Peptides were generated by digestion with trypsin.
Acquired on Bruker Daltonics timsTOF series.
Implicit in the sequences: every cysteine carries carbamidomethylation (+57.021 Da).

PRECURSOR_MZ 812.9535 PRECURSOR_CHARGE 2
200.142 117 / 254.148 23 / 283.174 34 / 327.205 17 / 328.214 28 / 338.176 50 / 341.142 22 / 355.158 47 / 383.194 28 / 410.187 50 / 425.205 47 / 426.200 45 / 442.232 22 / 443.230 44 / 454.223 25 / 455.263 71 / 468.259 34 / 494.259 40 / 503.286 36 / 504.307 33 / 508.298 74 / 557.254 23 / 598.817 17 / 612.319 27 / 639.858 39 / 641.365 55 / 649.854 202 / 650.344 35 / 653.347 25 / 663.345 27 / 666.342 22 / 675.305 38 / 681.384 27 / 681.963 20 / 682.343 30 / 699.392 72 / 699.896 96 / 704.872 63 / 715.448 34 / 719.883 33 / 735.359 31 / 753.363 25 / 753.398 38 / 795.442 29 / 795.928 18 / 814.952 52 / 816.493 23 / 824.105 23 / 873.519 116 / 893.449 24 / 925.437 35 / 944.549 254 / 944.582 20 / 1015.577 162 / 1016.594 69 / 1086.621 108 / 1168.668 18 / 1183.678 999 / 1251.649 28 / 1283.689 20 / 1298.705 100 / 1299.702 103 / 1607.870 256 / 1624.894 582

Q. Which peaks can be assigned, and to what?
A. y12 at 1183.68; prec at 1624.89; y9 at 944.55; y13(2+) at 649.85; y10 at 1015.58; a2 at 200.14; y8 at 873.52; y11 at 1086.62; y13 isotope at 1299.70; y13 at 1298.71; y14(2+) isotope at 699.90; y10(2+) at 508.30; y14(2+) at 699.39; internal DPAA at 355.16; b4-NH3 at 425.21; y4 at 503.29; y6 at 715.45; b8-NH3 at 735.36; b13 at 1251.65; internal VDPA at 383.19; b7-H2O at 663.35; b14-H2O(2+) at 681.38; b10-NH3 at 893.45; y7 at 816.49; b4 at 442.23; b3 at 327.21

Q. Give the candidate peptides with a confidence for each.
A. NLVDPAAAGTVIEKAR - 99%

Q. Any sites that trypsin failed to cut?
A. The enzyme failed to cut after K14, giving a count of 1.